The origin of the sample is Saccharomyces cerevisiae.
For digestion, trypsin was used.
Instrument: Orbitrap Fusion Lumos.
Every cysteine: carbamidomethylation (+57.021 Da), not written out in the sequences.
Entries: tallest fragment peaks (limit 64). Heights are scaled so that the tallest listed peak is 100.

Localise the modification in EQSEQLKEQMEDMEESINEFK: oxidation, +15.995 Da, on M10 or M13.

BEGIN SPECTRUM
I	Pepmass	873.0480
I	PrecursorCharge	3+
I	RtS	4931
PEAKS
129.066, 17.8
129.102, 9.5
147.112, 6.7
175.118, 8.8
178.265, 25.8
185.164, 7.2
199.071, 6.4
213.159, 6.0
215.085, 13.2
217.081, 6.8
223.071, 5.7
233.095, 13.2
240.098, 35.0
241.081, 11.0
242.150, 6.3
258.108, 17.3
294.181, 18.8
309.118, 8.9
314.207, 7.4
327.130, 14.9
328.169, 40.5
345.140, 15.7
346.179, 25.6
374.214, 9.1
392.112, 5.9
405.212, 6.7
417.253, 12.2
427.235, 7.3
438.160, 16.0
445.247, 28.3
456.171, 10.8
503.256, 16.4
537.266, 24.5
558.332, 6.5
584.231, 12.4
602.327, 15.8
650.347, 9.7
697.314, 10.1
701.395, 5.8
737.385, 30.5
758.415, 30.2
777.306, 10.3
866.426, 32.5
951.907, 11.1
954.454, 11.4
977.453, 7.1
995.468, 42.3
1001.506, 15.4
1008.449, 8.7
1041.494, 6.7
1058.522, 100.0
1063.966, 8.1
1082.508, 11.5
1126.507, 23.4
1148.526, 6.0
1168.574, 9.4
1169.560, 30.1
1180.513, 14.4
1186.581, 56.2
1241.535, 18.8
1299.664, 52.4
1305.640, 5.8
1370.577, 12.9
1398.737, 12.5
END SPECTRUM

M10 accounts for y9 at 1126.507, y10 at 1241.535 and y11 at 1370.577, which M13 cannot do. The modification is on M10: EQSEQLKEQM(+15.99)EDMEESINEFK.

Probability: 99%
Fragment assignments:
- 147.112: y1
- 294.181: y2
- 537.266: y4
- 650.347: y5
- 737.385: y6
- 866.426: y7
- 995.468: y8
- 1126.507: y9
- 1241.535: y10
- 1370.577: y11
- 951.907: y15++
- 1008.449: y16++
- 1180.513: y19++
- 258.108: b2
- 345.140: b3
- 129.102: y1-H2O
- 405.212: y3-H2O
- 977.453: y8-H2O
- 1063.966: y17-NH3++
- 240.098: b2-H2O
- 241.081: b2-NH3
- 327.130: b3-H2O
- 456.171: b4-H2O
- 584.231: b5-H2O
- 697.314: b6-H2O
- 954.454: b8-H2O
- 1082.508: b9-H2O
- 392.112: int. M(+15.99)ED